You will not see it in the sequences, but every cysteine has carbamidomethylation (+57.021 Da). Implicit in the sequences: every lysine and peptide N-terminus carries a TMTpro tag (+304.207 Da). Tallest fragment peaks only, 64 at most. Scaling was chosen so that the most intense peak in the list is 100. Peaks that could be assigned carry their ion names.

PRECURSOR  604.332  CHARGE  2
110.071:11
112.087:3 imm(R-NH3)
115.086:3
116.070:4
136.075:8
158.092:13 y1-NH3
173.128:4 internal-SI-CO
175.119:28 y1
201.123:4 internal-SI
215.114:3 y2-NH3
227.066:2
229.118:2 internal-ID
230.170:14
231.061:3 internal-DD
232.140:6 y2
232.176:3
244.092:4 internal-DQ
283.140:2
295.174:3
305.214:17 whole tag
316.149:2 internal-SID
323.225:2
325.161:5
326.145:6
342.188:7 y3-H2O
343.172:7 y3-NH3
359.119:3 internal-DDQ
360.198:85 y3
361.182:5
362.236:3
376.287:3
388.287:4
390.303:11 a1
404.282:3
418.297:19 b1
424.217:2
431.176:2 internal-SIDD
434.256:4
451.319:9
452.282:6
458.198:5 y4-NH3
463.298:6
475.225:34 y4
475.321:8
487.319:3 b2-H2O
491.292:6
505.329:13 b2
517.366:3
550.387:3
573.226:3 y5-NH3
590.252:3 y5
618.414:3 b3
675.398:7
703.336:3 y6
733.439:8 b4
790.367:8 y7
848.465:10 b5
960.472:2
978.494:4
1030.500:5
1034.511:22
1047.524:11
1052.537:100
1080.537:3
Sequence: LSIDDQGR
Confidence in the match: firm
Mods: only the fixed ones; Formula: C44[13C]7H87N13[15N]2O18; Calculated mass: 1206.6529 Da; Explained intensity: 53%; Bond coverage: 7 of 7; From protein: Tetratricopeptide repeat protein 4 (Ttc4, Q8R3H9); Location: 267-274; Residues the ladder does not order: none

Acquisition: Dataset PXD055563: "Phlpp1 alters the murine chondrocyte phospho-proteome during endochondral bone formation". Sample origin: Mus musculus. Sample details: material: chondrocytes; extract: total protein (unenriched); fraction: 10. The protease here was trypsin. The peptides were measured on Orbitrap Fusion Lumos.